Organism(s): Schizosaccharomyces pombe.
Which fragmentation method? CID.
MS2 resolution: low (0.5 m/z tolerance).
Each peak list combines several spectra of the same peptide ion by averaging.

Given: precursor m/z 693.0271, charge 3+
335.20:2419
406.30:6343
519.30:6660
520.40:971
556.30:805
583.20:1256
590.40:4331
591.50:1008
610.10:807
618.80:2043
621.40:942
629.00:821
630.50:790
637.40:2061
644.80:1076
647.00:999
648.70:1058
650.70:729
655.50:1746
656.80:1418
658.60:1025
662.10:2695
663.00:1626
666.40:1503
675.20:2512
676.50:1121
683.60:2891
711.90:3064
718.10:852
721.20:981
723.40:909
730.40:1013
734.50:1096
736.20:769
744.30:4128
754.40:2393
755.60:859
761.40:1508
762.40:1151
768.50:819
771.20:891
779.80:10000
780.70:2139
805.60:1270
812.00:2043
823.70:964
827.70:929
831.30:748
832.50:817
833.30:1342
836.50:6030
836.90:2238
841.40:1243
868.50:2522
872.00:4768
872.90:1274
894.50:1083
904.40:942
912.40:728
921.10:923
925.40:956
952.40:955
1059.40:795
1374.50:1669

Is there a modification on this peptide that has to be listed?
Yes, report oxidation on M10 and carbamidomethylation on C18.

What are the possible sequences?
- DLIITVVSAM[Oxidation]GEEIALAC[Carbamidomethyl]R (very high)

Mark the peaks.
y2 335.20
y3 406.30
y4 519.30
y4 isotope 520.40
b5 556.30
y10 2+ 583.20
y5 590.40
y5 isotope 591.50
y11 2+ 618.80
b6-H2O 637.40
b6 655.50
y13 2+ 711.90
b14 2+ 744.30
b7 754.40
b7 isotope 755.60
y14 2+ 761.40
b15 2+ 779.80
y15 2+ 812.00
b16-H2O 2+ 827.70
y7 832.50
b16 2+ 836.50
b8 841.40
y16 2+ 868.50
b17 2+ 872.00
b9 912.40
y17 2+ 925.40
b18 2+ 952.40
b10 1059.40

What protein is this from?
Eukaryotic translation initiation factor 5A-2 (tif51b, Q9UST4), residues 146 to 164.

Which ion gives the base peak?
m/z 779.80, ion b15 2+, the first 15 residues (DLIITVVSAMGEEIA), charge 2+.

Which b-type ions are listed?
b5, b6, b7, b8, b9, b10, b14, b15, b16, b17 and b18.